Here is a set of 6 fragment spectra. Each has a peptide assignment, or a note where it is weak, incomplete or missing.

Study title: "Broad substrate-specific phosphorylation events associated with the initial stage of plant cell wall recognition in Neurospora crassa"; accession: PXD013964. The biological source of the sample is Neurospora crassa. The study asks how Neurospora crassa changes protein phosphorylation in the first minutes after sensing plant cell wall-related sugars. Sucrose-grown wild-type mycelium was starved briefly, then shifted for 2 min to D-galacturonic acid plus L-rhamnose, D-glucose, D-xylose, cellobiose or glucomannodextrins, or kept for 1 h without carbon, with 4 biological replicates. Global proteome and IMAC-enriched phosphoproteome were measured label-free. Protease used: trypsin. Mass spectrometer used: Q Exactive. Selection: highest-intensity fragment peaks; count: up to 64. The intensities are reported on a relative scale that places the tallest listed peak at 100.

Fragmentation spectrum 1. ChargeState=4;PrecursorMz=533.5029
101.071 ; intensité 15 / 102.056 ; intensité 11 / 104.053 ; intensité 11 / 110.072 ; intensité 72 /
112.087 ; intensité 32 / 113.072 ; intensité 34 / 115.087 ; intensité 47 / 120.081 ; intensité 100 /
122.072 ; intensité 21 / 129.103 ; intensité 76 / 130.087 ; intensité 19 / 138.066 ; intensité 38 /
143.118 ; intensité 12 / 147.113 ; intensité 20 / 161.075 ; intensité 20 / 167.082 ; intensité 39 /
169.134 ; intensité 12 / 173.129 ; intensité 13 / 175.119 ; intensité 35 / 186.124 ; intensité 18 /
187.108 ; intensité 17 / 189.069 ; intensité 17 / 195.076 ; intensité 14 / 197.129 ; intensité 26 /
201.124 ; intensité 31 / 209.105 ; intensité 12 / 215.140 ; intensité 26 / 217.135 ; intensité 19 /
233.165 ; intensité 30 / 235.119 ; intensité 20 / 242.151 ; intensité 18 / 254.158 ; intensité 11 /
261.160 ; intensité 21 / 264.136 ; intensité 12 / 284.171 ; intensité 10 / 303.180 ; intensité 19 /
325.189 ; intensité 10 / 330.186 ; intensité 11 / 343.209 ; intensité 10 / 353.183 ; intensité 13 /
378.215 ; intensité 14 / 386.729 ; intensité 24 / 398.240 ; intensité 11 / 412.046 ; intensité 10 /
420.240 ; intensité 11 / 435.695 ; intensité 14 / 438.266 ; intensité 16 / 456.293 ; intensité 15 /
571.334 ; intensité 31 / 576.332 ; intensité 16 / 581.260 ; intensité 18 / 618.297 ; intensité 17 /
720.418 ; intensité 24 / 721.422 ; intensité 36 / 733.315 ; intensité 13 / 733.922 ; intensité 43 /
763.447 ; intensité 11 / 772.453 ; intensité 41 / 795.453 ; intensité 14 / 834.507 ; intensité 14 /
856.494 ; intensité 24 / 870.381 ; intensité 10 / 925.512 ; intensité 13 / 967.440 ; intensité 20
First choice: LFFIS(+79.97)PPPSPPHDWEQR picked at isotope +1 (0.65); else LFFISPPPS(+79.97)PPHDWEQR picked at isotope +1 (0.20); else another sequence or form (0.15)
Same sequence; the site is what is uncertain.
Peaks accounted for for the first candidate: 101.071 [Q immonium], 102.056 [E immonium], 110.072 [H immonium], 112.087 [R-NH3 immonium], 120.081 [F immonium], 175.119 [y1], 233.165 [a2], 261.160 [b2], 303.180 [y2], 435.695 [y6 2+], 618.297 [y4], 733.315 [y5], 870.381 [y6], 967.440 [y7]

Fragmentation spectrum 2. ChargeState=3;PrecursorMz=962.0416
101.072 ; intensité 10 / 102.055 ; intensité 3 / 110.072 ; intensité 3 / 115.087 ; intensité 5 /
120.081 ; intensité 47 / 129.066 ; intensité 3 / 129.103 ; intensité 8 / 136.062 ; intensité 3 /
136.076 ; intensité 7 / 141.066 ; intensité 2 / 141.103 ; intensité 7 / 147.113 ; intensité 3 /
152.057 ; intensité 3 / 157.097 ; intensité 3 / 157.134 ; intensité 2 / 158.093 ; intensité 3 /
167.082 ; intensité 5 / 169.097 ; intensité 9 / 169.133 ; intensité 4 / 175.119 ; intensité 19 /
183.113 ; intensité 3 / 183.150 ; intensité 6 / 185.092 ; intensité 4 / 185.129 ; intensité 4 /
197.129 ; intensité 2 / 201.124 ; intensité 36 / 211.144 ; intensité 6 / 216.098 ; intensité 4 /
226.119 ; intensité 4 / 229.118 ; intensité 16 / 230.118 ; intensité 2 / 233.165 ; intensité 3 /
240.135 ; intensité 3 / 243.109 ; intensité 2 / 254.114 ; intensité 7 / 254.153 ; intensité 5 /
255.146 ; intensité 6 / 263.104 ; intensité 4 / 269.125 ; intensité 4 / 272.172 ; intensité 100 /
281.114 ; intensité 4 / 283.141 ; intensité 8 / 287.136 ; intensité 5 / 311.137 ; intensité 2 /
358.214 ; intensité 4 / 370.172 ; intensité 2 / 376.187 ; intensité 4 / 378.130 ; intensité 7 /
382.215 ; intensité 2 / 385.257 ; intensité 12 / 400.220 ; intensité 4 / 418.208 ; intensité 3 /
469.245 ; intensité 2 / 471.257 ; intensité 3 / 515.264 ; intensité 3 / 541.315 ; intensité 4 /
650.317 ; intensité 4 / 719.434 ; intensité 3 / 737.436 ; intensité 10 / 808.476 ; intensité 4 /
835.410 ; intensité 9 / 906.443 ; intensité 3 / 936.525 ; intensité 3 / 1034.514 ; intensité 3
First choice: DLFDDIS(+79.97)ENEDEDKLS(+79.97)DLDAGDPR picked at isotope +1 (0.50); else another sequence or form (0.50)
Peaks accounted for: 101.072 [internal-AG-CO], 102.055 [E immonium], 120.081 [F immonium], 129.066 [internal-AG], 158.093 [y1-NH3], 175.119 [y1], 201.124 [a2], 229.118 [b2], 255.146 [y2-NH3], 263.104 [internal-FD], 272.172 [y2], 370.172 [y3-NH3], 376.187 [b3], 378.130 [internal-FDD]

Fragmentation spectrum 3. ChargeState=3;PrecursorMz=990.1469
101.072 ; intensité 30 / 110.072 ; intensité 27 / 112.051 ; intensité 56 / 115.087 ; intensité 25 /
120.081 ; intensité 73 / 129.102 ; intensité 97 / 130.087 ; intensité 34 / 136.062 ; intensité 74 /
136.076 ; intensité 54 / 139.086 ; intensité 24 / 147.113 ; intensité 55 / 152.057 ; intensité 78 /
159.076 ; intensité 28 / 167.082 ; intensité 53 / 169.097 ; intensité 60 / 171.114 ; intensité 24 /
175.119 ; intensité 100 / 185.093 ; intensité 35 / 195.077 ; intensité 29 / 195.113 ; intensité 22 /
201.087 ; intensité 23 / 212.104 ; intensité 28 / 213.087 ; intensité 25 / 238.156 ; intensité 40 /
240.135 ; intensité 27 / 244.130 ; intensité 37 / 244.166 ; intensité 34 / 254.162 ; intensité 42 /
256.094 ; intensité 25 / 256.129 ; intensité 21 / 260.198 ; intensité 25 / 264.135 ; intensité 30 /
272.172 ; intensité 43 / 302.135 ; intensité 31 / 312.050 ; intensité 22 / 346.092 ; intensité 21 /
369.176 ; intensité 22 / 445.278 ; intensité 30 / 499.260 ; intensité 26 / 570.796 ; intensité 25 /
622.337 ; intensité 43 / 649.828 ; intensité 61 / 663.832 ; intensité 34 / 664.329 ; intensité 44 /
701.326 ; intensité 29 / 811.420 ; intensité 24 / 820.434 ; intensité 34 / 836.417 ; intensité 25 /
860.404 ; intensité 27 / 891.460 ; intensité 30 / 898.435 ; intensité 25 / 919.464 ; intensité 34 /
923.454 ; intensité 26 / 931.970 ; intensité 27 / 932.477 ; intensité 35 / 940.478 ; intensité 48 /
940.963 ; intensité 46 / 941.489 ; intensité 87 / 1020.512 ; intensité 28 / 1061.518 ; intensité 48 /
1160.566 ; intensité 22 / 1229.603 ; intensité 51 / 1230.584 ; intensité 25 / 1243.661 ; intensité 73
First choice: ASPSRPNSTYVS(+79.97)PPTTPGTGQSSAINALK picked at isotope +2 (0.85); else another sequence or form (0.15)
Share of listed intensity explained: 32%
Bonds covered: 10 of 28
Peaks accounted for: 101.072 [Q immonium], 129.102 [y1-H2O], 130.087 [y1-NH3], 136.076 [Y immonium], 147.113 [y1], 159.076 [b2], 256.129 [b3], 260.198 [y2], 445.278 [y4], 499.260 [b5], 622.337 [y13 2+], 663.832 [b13-H3PO4 2+], 664.329 [b13-H3PO4 2+ isotope], 811.420 [y17-H2O 2+], 820.434 [y17 2+], 898.435 [b9], 940.963 [b19-H3PO4 2+], 1160.566 [b11], 1229.603 [b12-H3PO4], 1243.661 [y13]

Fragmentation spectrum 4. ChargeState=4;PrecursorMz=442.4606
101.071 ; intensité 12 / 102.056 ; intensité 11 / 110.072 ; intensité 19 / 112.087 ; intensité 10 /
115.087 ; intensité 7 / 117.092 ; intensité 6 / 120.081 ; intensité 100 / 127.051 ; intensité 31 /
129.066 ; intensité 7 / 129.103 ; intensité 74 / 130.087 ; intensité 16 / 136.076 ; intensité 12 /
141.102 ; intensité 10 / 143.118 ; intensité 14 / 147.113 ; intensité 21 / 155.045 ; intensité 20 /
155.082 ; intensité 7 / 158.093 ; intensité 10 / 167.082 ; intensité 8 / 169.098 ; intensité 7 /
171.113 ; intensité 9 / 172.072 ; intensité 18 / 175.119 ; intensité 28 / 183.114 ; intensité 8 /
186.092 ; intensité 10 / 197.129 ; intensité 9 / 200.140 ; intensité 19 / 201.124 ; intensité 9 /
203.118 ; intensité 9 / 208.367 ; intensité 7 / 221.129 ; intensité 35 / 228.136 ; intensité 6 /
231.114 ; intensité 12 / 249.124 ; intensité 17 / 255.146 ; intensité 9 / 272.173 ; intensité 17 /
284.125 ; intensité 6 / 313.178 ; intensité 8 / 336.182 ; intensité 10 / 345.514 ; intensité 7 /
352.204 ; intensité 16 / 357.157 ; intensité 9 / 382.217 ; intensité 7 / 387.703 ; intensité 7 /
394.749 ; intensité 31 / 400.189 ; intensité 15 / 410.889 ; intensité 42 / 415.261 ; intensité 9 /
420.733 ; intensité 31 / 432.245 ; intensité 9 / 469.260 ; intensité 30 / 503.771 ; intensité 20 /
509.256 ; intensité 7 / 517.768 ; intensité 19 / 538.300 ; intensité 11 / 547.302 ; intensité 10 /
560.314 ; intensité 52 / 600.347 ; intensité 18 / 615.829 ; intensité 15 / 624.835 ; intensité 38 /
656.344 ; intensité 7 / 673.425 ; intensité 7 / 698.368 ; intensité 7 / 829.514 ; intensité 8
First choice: GNTFEIS(+79.97)PHRFQPR picked at isotope +1 (0.99)
Share of listed intensity explained: 49%
Bonds covered: 7 of 13
Peaks accounted for: 101.071 [Q immonium], 102.056 [E immonium], 110.072 [H immonium], 112.087 [R-NH3 immonium], 120.081 [F immonium], 155.045 [b2-NH3], 158.093 [y1-NH3], 172.072 [b2], 175.119 [y1], 221.129 [internal-TF-CO], 231.114 [internal-TF-H2O], 249.124 [internal-TF], 255.146 [y2-NH3], 272.173 [y2], 313.178 [y7 3+], 352.204 [y5 2+], 420.733 [y6 2+], 469.260 [y7 2+], 503.771 [y8-H3PO4 2+], 547.302 [y4], 560.314 [y9-H3PO4 2+], 624.835 [y10-H3PO4 2+], 698.368 [y11-H3PO4 2+]

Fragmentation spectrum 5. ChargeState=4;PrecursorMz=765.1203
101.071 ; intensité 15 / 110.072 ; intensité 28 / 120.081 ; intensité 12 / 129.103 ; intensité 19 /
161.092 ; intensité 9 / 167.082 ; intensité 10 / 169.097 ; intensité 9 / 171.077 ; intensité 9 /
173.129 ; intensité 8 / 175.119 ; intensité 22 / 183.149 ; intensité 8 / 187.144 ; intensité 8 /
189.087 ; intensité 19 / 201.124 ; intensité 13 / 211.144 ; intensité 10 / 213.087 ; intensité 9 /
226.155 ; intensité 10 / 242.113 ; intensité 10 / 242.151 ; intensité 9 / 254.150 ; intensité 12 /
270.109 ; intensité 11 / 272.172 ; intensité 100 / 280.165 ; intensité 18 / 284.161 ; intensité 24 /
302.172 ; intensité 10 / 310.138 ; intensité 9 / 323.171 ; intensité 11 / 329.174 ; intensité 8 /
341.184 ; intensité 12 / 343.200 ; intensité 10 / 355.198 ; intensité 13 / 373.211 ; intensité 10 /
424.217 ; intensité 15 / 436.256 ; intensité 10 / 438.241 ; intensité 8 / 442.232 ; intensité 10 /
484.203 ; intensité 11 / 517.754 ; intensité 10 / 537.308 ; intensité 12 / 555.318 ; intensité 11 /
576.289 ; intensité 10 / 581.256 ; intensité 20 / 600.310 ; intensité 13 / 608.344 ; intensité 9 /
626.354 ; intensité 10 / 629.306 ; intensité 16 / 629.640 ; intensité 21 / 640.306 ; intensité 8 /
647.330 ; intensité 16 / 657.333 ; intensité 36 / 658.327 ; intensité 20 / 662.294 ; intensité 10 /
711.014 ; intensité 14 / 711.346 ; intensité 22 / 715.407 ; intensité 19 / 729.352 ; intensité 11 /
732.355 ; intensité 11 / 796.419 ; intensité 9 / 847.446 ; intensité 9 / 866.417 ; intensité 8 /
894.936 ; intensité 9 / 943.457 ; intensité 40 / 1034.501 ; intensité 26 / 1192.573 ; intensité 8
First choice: TSIASIASTIQPPDGVDLSAPAHETTGS(+79.97)PR picked at isotope +1 (0.75); else TSIASIASTIQPPDGVDLSAPAHET(+79.97)TGSPR picked at isotope +1 (0.10); else TSIASIASTIQPPDGVDLSAPAHETT(+79.97)GSPR picked at isotope +1 (0.05)
Same sequence; the site is what is uncertain.
Peaks accounted for for the first candidate: 101.071 [Q immonium], 110.072 [H immonium], 161.092 [a2], 169.097 [internal-AP], 171.077 [b2-H2O], 173.129 [internal-SI-CO], 175.119 [y1], 189.087 [b2], 201.124 [internal-SI], 213.087 [internal-PD], 242.151 [internal-IQ], 270.109 [internal-PDG], 272.172 [y2], 284.161 [b3-H2O], 302.172 [b3], 310.138 [internal-PPD], 323.171 [internal-QPP], 343.200 [internal-TIQ], 355.198 [b4-H2O], 373.211 [b4], 436.256 [internal-IQPP], 442.232 [b5-H2O], 484.203 [internal-PDGVD], 517.754 [y10-H3PO4 2+], 555.318 [b6-H2O], 581.256 [internal-PPDGVD], 600.310 [y6-H3PO4], 626.354 [b7-H2O], 729.352 [y7-H3PO4], 866.417 [y25 3+], 894.936 [y18-H3PO4 2+], 943.457 [y19-H3PO4 2+], 1034.501 [y10-H3PO4], 1192.573 [y12-H3PO4]

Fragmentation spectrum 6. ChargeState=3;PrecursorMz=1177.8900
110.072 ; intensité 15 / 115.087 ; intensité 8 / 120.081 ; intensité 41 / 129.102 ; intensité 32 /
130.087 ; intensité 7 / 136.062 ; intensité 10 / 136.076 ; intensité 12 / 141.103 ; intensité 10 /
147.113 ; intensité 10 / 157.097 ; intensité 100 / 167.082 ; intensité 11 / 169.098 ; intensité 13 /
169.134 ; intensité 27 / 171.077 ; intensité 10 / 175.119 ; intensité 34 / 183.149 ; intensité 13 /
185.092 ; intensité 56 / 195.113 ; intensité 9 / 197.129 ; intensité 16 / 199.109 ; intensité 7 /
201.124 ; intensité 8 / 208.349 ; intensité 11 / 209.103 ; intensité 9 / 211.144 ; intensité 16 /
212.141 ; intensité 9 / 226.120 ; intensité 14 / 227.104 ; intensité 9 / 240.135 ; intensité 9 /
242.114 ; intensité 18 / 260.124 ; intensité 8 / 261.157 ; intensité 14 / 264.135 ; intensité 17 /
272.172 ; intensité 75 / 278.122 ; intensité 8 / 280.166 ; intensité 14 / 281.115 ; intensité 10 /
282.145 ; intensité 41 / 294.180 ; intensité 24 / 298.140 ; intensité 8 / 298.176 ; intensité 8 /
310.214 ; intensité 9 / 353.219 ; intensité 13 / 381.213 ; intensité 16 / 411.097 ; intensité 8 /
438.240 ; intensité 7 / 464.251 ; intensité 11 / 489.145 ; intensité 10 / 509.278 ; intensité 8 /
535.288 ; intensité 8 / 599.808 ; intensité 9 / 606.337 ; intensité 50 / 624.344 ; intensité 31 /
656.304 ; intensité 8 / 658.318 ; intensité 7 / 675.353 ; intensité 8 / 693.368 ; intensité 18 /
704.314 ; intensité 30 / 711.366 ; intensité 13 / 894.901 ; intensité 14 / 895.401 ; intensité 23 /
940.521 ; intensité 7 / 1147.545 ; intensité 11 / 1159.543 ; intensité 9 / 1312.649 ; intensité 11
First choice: SPPVTGTAPLVLQTGVGYAHGPMS(+79.97)PMISPPAS(+79.97)PR picked at isotope +1 (0.50); else SPPVTGTAPLVLQTGVGYAHGPMSPMIS(+79.97)PPAS(+79.97)PR picked at isotope +1 (0.05); else another sequence or form (0.45)
Same sequence; the site is what is uncertain.
Peaks accounted for for the first candidate: 110.072 [H immonium], 136.076 [Y immonium], 141.103 [internal-AP-CO], 157.097 [a2], 167.082 [b2-H2O], 169.098 [internal-AP], 169.134 [internal-PV-CO], 175.119 [y1], 183.149 [internal-PL-CO], 185.092 [b2], 195.113 [internal-PP], 197.129 [internal-PV], 201.124 [internal-VT], 209.103 [internal-AH], 211.144 [internal-PL], 242.114 [internal-TGT-H2O], 260.124 [internal-TGT], 264.135 [b3-H2O], 272.172 [y2], 280.166 [internal-PVT-H2O], 282.145 [b3], 294.180 [internal-PPV], 298.176 [internal-PVT], 310.214 [internal-PLV], 353.219 [a4], 381.213 [b4], 464.251 [b5-H2O], 509.278 [y5-H3PO4], 606.337 [y6-H3PO4], 704.314 [y6], 711.366 [b8]